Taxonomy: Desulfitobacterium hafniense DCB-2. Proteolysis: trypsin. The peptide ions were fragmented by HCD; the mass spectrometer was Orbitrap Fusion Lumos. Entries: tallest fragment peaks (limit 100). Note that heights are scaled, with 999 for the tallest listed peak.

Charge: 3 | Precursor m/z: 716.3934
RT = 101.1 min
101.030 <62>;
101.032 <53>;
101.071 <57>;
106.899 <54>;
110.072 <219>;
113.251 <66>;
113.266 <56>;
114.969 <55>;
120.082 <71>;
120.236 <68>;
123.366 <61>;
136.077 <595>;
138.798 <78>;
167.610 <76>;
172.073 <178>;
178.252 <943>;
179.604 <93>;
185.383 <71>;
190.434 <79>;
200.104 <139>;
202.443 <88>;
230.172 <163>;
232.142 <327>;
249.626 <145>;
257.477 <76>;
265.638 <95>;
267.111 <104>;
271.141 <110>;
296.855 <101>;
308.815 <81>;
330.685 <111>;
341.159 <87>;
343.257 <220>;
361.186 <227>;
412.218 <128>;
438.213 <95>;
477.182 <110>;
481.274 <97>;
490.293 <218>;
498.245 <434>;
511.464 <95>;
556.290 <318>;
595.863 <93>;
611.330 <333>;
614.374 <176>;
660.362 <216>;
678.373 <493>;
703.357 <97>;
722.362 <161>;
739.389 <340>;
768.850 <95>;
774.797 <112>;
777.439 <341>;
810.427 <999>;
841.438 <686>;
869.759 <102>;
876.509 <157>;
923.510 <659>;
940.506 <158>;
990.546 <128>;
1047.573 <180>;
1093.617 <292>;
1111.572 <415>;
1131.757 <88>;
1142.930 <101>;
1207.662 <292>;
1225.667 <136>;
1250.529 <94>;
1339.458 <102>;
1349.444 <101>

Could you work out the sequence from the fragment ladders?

For precursor m/z 716.3934 and charge 3+: neutral mass 2146.158 Da.

y series, read from the C-terminus, beginning at water plus a proton (19.018):
y2 232.142: +213.124 = a mass that would fit G + R, or N + V
y3 361.186: +129.044 = E
y4 498.245: +137.059 = H
y5 611.330: +113.085 = L/I
y6 739.389: +128.059 = Q
y7 810.427: +71.038 = A
y8 923.510: +113.083 = L/I
y10 1093.617: +170.107 = a mass that would fit A + V, or G + L/I
y11 1207.662: +114.045 = N
Subtracting the last y ion from MH+: 939.50 = an unread stretch

Take a proton (1.007) as the start and read the b series from the N-terminus:
b1 343.257: +342.250 = L/I with the terminal +229.16
b2 490.293: +147.036 = M(+15.99)
b4 678.373: +188.080 = a mass that would fit G + M, or S + T
b5 841.438: +163.065 = Y
b6 940.506: +99.068 = V
b8 1111.572: +171.066 = a mass that would fit G + N

Between the cleavages of b 1111.572 and y 1093.617, by the precursor mass: 57.02 = G
Between the cleavages of b 1111.572 and y 923.510, by the precursor mass: 113.09 = L/I

So far the sequence reads [TMT6plex]-LM[Oxidation](188.080 Da)YVNGLLAQLHE(213.124 Da), with masses in place of the unread parts. Read L as L or I.

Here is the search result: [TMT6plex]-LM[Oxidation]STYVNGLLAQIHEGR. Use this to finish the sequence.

ST accounts for the 188.080 gap (calc. 188.080).
GR accounts for the 213.124 gap (calc. 213.123).
Peptide mass: 2146.141 Da (calculated).

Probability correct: 0.99
Annotation:
232.142 → y(2)
361.186 → y(3)
498.245 → y(4)
249.626 → y(4)++
611.330 → y(5)
739.389 → y(6)
810.427 → y(7)
923.510 → y(8)
1093.617 → y(10)
1207.662 → y(11)
343.257 → b(1)
490.293 → b(2)
678.373 → b(4)
841.438 → b(5)
940.506 → b(6)
1111.572 → b(8)
722.362 → y(6)-NH3
614.374 → b(4)-CH4SO
660.362 → b(4)-H2O
777.439 → b(5)-CH4SO
876.509 → b(6)-CH4SO
990.546 → b(7)-CH4SO
1047.573 → b(8)-CH4SO
172.073 → internal NG
200.104 → internal AQ
267.111 → internal HE
271.141 → internal VNG
101.071 → Q immonium
110.072 → H immonium
136.077 → Y immonium
230.172 → whole tag